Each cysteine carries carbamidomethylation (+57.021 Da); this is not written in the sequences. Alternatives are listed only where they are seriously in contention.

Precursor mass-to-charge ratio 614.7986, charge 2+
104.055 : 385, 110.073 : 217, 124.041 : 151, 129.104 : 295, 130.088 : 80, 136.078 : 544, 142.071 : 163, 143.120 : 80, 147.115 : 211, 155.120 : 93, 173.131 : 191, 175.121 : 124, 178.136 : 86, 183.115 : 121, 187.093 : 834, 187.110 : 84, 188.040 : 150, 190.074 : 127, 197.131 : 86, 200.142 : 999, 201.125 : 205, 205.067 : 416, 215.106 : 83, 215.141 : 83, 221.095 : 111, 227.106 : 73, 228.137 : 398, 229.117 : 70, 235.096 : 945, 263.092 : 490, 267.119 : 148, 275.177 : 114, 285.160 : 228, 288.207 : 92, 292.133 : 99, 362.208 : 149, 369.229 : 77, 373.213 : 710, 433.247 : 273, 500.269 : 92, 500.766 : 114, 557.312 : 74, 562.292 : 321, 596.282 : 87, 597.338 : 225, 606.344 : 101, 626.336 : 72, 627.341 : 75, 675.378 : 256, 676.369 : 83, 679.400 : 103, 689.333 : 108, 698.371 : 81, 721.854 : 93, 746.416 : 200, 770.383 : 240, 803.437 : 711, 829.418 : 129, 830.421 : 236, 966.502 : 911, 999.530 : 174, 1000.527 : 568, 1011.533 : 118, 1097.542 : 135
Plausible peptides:
1. MMYGAIEAGGTK (high, 99%)
Modifications: none | Matched intensity: 40% | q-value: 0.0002
Identified fragments:
ion	m/z
y(1)	147.115
y(4)	362.208
y(5)	433.247
y(6)	562.292
y(7)	675.378
y(8)	746.416
y(9)	803.437
y(10)	966.502
y(11)	1097.542
b(2)	263.092
y(1)-H2O	129.104
y(1)-NH3	130.088
a(2)	235.096
internal YGA	292.133
immonium M	104.055
immonium Y	136.078

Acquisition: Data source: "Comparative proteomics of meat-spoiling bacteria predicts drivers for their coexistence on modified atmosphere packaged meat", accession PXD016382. Sample conditions: material: bacterial cells; medium: meat simulation medium; time: exponential growth phase. The peptides come from proteins digested with trypsin. The instrument was Q Exactive HF-X, and the fragmentation method was HCD.